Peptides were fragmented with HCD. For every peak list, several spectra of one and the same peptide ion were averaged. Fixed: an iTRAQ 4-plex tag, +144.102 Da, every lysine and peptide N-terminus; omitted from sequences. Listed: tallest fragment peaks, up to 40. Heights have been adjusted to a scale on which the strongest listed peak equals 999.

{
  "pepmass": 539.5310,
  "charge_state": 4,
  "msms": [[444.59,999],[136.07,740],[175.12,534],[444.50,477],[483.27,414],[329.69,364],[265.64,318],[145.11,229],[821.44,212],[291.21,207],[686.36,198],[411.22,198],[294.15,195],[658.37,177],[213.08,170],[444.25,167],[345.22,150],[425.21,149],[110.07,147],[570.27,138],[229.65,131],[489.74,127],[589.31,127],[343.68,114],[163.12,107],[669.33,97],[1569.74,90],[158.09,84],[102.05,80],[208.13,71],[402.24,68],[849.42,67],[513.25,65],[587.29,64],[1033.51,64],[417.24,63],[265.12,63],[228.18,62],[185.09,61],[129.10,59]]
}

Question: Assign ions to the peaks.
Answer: 175.12 (y1 +R), 417.24 (y3 +LE), 345.22 (y4++ +K), 483.27 (y6++ +FE), 589.31 (y8++ +PD), 208.13 (b2++ +NR), 265.64 (b3++ +D), 587.29 (b4 +G), 294.15 (b4++), 686.36 (b5 +V), 343.68 (b5++), 849.42 (b6 +Y), 425.21 (b6++), 489.74 (b7++ +E), 158.09 (y1-NH3), 513.25 (b3-NH3), 570.27 (b4-NH3), 669.33 (b5-NH3), 658.37 (a5), 821.44 (a6), 185.09 (int(PD-CO)), 213.08 (int(PD)), 402.24 (int(EK)), 102.05 (E immonium), 136.07 (Y immonium), 145.11 (whole tag)

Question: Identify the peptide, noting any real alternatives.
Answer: NRDGVYEPDFEKLER - 99%